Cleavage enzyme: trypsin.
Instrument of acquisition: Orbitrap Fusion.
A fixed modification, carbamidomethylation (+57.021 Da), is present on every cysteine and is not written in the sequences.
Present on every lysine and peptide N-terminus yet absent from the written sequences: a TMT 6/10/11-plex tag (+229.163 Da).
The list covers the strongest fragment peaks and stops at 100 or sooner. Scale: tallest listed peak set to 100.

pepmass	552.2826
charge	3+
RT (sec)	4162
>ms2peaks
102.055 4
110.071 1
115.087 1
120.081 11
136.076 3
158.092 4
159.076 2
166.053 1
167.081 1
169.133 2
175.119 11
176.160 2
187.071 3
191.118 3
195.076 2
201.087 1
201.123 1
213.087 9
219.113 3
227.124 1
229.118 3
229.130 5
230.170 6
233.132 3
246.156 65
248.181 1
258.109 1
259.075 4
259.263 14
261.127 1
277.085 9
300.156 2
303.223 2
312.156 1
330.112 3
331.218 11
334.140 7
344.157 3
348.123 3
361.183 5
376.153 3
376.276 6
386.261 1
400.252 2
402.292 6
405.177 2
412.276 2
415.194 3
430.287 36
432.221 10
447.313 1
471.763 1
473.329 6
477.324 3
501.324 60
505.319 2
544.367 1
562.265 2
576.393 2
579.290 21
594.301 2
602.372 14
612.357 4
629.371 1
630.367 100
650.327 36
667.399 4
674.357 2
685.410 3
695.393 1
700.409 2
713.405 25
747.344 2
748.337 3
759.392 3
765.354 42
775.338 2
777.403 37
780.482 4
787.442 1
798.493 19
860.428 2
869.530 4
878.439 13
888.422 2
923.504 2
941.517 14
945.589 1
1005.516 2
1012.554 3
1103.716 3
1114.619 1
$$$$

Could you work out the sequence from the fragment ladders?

The 3+ precursor at m/z 552.2826 corresponds to a neutral mass of 1653.826 Da.

Take water plus a proton (19.018) as the start and read the y series from the C-terminus:
y1 175.119: +156.101 = R
y2 246.156: +71.037 = A
y3 361.183: +115.027 = D
y4 432.221: +71.038 = A
y5 579.290: +147.069 = F
y6 650.327: +71.037 = A
y7 765.354: +115.027 = D
y8 878.439: +113.085 = L/I
Last y -> MH+ (whole peptide): 776.39 = residues left unassigned

b ions: N-terminus first, starting mass one proton (1.007):
b1 331.218: +330.211 = T with the terminal +229.16
b2 430.287: +99.069 = V
b3 501.324: +71.037 = A
b4 630.367: +129.043 = E
b5 777.403: +147.036 = M(+15.99)
b7 1005.516: +228.113 = perhaps D + L/I, or E + V, or M + P (order unknown)

Matched to TVAEM(ox)IDAFADAR, 1653.824 Da calc. Caveat: nothing in these steps tells L from I.

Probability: 0.99
Peaks accounted for: 102.055 = imm E; 120.081 = imm F; 158.092 = y1-NH3; 159.076 = int(DA-CO); 175.119 = y1; 187.071 = int(DA); 191.118 = int(AF-CO); 201.087 = int(AE); 201.123 = int(ID-CO); 219.113 = int(AF); 229.118 = int(ID); 229.130 = y2-NH3; 230.170 = intact tag; 233.132 = int(M(ox)I-CO); 246.156 = y2; 258.109 = int(ADA); 259.075 = int(EM(ox)-H2O); 261.127 = int(M(ox)I); 277.085 = int(EM(ox)); 300.156 = int(VAE); 303.223 = a1; 330.112 = int(AEM(ox)-H2O); 331.218 = b1; 334.140 = int(DAF); 344.157 = y3-NH3; 348.123 = int(AEM(ox)); 361.183 = y3; 376.153 = int(M(ox)ID); 402.292 = a2; 405.177 = int(DAFA); 412.276 = b2-H2O; 415.194 = y4-NH3; 430.287 = b2; 432.221 = y4; 473.329 = a3; 501.324 = b3; 562.265 = y5-NH3; 579.290 = y5; 602.372 = a4; 612.357 = b4-H2O; 630.367 = b4; 650.327 = y6; 713.405 = b5-CH4SO; 747.344 = y7-H2O; 759.392 = b5-H2O; 765.354 = y7; 777.403 = b5; 860.428 = y8-H2O; 878.439 = y8; 941.517 = b7-CH4SO; 1005.516 = b7; 1012.554 = b8-CH4SO